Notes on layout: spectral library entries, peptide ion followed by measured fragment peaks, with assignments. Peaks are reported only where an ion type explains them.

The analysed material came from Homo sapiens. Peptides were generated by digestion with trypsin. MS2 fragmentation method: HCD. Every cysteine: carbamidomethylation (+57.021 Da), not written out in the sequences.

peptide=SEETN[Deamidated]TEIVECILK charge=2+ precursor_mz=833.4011
102.055 12 imm. E
129.102 10 y1-18
130.086 8 y1-17
147.113 19 y1
189.087 64 a2
199.072 6 b2-18
201.124 5 internal-VE-28
203.103 8 internal-ET-28
213.087 15 internal-ET-18
215.139 7 internal-EI-28
217.082 100 b2
229.118 5 internal-VE
231.098 12 internal-ET
243.134 3 internal-EI
260.198 13 y2
318.129 8 a3
328.114 12 b3-18
346.125 37 b3
373.283 4 y3
429.161 16 b4-18
447.174 21 b4
533.313 20 y4
644.350 3 y5-18
645.237 5 b6-18
660.840 7 y11^2
662.356 34 y5
663.250 3 b6
761.423 53 y6
874.508 35 y7
1003.551 44 y8
1104.594 15 y9
1219.625 52 y10
1320.672 35 y11
1449.721 11 y12
Estimated probability: 0.99

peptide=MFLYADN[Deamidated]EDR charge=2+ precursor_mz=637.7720
102.055 7 imm. E
104.053 23 imm. M
120.081 25 imm. F
136.076 24 imm. Y
159.077 5 internal-AD-28
175.119 26 y1
187.072 3 internal-AD
233.165 7 internal-FL-28
249.160 16 internal-LY-28
251.122 100 a2
261.160 3 internal-FL
277.156 5 internal-LY
279.117 79 b2
290.146 14 y2
392.202 20 b3
419.189 33 y3
516.206 3 y4-18
534.216 41 y4
649.244 18 y5
720.280 50 y6
883.344 71 y7
996.429 43 y8
Estimated probability: 0.99

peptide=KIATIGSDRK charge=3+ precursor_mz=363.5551
129.103 28 y1-18
147.114 2 y1
152.112 9 y2^2
157.135 2 internal-IA-28
173.093 2 internal-AT
185.130 11 internal-IA
198.636 6 b4-18^2
214.192 1 a2
225.161 5 b2-17
253.142 7 y4^2
268.168 6 internal-IAT-18
281.654 13 y5^2
286.178 4 internal-IAT
296.200 5 b3-17
303.216 13 y2
313.227 2 b3
338.196 7 y6^2
357.880 10 prec-17^3
386.279 6 a4
388.721 6 y7^2
396.265 20 b4-18
397.246 13 b4-17
414.275 23 b4
415.231 7 y8-18^2
416.192 2 internal-GSDR
418.245 6 y3
424.239 15 y8^2
471.779 4 b9^2
480.782 7 y9^2
505.276 21 y4
544.288 9 y5-18
562.299 100 y5
675.383 18 y6
776.432 9 y7
847.467 5 y8
Estimated probability: 0.99